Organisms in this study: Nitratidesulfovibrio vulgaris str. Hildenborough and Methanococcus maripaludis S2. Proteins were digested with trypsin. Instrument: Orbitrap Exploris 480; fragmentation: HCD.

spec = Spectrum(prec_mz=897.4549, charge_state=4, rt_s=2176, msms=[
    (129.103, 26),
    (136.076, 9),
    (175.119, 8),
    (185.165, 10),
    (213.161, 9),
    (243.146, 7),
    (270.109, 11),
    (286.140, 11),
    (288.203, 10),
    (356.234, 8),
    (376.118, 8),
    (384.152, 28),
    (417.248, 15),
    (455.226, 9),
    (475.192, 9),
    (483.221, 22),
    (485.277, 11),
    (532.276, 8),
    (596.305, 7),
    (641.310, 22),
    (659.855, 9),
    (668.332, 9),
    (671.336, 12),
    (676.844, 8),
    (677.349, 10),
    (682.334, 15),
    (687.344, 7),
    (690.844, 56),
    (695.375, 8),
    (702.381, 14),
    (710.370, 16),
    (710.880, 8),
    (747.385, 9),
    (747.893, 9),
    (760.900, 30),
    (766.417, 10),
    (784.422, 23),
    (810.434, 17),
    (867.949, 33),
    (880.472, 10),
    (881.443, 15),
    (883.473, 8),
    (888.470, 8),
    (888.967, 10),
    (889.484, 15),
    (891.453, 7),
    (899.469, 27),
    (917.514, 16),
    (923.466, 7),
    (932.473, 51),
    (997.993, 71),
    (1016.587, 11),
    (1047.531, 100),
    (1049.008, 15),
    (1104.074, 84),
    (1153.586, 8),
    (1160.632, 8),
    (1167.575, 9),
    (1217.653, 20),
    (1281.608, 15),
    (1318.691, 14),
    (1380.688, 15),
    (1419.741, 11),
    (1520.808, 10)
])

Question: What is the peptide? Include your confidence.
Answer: NKIEGELNPGDNVIVMEDVTTTGGSVSKAVDEIR
Est. probability: 99%
Next best: nothing close

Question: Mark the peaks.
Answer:
y(1): 175.119
internal-VI-28: 185.165
internal-VI: 213.161
b(2): 243.146
internal-PGD: 270.109
internal-AVD: 286.140
y(2): 288.203
b(3): 356.234
internal-MED: 376.118
internal-NPGD: 384.152
y(3): 417.248
internal-PGDNV: 483.221
b(4): 485.277
y(4): 532.276
internal-PGDNVI: 596.305
b(12)^2: 641.310
y(13)^2: 659.855
b(6): 671.336
b(13)-17^2: 682.334
b(13)^2: 690.844
y(6): 702.381
y(14)^2: 710.370
b(14)^2: 747.385
b(14)^2 iso1: 747.893
y(15)^2: 760.900
b(7)-18: 766.417
b(7): 784.422
y(16)^2: 810.434
y(17)^2: 867.949
b(8)-17: 881.443
y(8): 917.514
y(18)-18^2: 923.466
y(18)^2: 932.473
y(19)^2: 997.993
y(9): 1016.587
y(20)^2: 1047.531
y(21)^2: 1104.074
y(22)^2: 1153.586
y(11): 1160.632
b(11): 1167.575
y(12): 1217.653
b(12): 1281.608
y(13): 1318.691
b(13): 1380.688
y(14): 1419.741
y(15): 1520.808

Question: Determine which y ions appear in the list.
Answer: y1, y2, y3, y4, y6, y8, y9, y11, y12, y13, y14, y15, y16, y17, y18, y19, y20, y21 and y22.